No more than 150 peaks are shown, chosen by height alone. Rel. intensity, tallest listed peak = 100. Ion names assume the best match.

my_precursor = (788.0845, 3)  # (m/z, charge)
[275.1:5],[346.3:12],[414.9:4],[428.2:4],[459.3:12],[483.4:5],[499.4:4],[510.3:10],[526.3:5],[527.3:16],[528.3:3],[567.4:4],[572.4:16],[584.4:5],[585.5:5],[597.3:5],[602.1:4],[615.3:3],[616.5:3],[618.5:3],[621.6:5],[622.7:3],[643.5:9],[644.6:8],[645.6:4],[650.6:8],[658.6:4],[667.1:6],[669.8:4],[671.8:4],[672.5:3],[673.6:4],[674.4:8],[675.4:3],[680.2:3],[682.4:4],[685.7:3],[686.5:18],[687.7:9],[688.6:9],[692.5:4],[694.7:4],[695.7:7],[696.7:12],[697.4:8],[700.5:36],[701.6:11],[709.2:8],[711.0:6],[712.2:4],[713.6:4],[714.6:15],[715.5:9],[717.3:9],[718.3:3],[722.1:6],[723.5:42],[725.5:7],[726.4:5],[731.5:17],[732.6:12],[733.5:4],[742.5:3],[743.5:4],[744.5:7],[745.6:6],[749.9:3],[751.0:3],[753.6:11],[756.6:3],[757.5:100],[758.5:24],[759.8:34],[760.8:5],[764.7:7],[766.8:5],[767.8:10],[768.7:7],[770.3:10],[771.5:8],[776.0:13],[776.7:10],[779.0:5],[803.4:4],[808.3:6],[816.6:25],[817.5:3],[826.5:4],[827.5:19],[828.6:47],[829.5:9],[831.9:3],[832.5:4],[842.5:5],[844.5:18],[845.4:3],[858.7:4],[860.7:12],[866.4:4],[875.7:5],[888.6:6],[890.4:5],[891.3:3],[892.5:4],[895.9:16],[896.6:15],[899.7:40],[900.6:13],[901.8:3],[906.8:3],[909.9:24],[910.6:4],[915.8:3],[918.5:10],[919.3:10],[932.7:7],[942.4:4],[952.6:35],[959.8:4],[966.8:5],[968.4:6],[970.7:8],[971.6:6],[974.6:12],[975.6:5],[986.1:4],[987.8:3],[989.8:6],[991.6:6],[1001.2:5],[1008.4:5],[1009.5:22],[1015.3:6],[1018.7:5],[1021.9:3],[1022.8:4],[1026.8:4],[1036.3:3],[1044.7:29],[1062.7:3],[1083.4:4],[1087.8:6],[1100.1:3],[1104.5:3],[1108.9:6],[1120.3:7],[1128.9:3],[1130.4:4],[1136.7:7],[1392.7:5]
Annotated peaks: {"275.1": "y2", "346.3": "y3", "459.3": "y4", "674.4": "y6", "731.5": "y7", "974.6": "y10", "723.5": "b13^2", "816.6": "b15^2", "952.6": "b18^2", "1044.7": "b20^2", "828.6": "y8-H2O", "527.3": "y11-H2O^2", "714.6": "b13-H2O^2 or y7-NH3", "675.4": "y6 M+1", "829.5": "y8-H2O M+1", "975.6": "y10 M+1"}
What it could be:
1. LTDQWFVATTKPGADGKSIAQK [98%]
PTMs: none; Calculated monoisotopic mass: 2361.2329 Da; Precursor error: -0.5 ppm; Share of listed intensity explained: 22%; Precursor neutral mass: 2361.232 Da; Cleavage: one end was not made by the enzyme; Order not shown by the fragments: L1-P12, A14-D15, K17-S18, Q21-K22

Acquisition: Experimental condition: organism: groundwater microbial community; material: filtered groundwater biomass; setting: high-CO2 cold-water geyser groundwater; extract: SDS protein extract, in-gel tryptic digest. The digesting enzyme was trypsin. Instrument used: LTQ Orbitrap Elite. Fragmentation used: CID. Fragment masses are of low resolution, good to about 0.5 m/z.